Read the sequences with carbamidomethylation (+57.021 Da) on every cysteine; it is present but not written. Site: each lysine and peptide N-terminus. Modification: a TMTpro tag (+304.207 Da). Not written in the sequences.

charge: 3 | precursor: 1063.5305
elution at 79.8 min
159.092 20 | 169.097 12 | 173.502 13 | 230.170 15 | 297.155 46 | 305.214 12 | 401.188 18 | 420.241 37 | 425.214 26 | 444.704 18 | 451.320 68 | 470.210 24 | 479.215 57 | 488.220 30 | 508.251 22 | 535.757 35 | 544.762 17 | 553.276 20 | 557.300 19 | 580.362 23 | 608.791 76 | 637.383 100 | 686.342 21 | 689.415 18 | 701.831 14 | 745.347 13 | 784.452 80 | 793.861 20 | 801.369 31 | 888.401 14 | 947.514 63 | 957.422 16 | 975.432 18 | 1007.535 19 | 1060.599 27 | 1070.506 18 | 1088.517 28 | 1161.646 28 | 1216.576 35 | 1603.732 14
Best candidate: DHEDSSLQWSNPAQQTLYFGEK
Assignment confidence: firm, 99%
Modifications: only the fixed ones | Elemental formula: C129[13C]14H212N32[15N]4O46 | Monoisotopic mass: 3187.5708 Da | Error: -0.3 ppm | Backbone bonds with an ion: 18 of 21 | Species: Rattus norvegicus | Measured neutral mass: 3187.570 Da | Order taken from the database: P12-Q15
Peak identities: y1 = 451.320, y2 = 580.362, y3 = 637.383, y4 = 784.452, y5 = 947.514, y6 = 1060.599, y7 = 1161.646, b1 = 420.241, b2 = 557.300, b3 = 686.342, b4 = 801.369, b4²⁺ = 401.188, b5 = 888.401, b5²⁺ = 444.704, b6 = 975.432, b6²⁺ = 488.220, b7 = 1088.517, b7²⁺ = 544.762, b8 = 1216.576, b8²⁺ = 608.791, b9²⁺ = 701.831, b10²⁺ = 745.347, b11 = 1603.732, b6-H2O = 957.422, b6-H2O²⁺ = 479.215, b7-H2O = 1070.506, b7-H2O²⁺ = 535.757, b11-NH3²⁺ = 793.861, internal-PA = 169.097, internal-PAQ = 297.155, internal-PAQQ = 425.214, immonium W = 159.092, tag ion = 305.214

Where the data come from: Sample organism: Rattus norvegicus. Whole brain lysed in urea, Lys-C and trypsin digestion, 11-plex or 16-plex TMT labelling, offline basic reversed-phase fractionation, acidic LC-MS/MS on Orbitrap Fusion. The digest was prepared with trypsin. The instrument was Orbitrap Fusion, and the fragmentation method was HCD.